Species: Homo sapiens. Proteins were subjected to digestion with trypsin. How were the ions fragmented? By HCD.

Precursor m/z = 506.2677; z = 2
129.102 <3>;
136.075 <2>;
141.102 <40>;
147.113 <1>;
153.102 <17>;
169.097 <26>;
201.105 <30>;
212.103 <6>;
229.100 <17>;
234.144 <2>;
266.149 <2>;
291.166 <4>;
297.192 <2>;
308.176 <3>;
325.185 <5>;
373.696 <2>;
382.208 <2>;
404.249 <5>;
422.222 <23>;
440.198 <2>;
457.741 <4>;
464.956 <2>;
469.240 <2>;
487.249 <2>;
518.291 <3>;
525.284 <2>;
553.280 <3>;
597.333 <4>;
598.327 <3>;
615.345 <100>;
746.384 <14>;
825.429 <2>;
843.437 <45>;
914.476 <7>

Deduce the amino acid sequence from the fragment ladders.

Precursor record: m/z 506.2677 | charge 2+ | neutral mass 1010.521 Da.

y series | from C-terminus | start H2O + H+ (19.018):
y1 147.113: +128.095 = K
y2 234.144: +87.031 = S
y3 291.166: +57.022 = G
y4 404.249: +113.083 = L/I
y5 518.291: +114.042 = N
y6 615.345: +97.054 = P
y7 746.384: +131.039 = M
y8 843.437: +97.053 = P
y9 914.476: +71.039 = A
From the last y ion up to MH+: 97.05 = P

b series, N-terminal residue first, counted from a proton (1.007):
b2 169.097: +168.090 = a gap (could be A + P, in either order)
b3 266.149: +97.052 = P

For the matched peptide, PAPMPNIGSK, the calculated mass is 1010.522 Da. The ladders do not distinguish L from I.

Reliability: 99%
What each peak is: 147.113 -> y1, 234.144 -> y2, 291.166 -> y3, 404.249 -> y4, 518.291 -> y5, 615.345 -> y6, 308.176 -> y6++, 746.384 -> y7, 373.696 -> y7++, 843.437 -> y8, 422.222 -> y8++, 914.476 -> y9, 457.741 -> y9++, 169.097 -> b2, 266.149 -> b3, 129.102 -> y1-H2O, 597.333 -> y6-H2O, 825.429 -> y8-H2O, 141.102 -> a2, 201.105 -> internal-PM-CO, 212.103 -> internal-PN, 229.100 -> internal-PM, 325.185 -> internal-PNI, 382.208 -> internal-PNIG, 440.198 -> internal-PMPN, 469.240 -> internal-PNIGS, 553.280 -> internal-PMPNI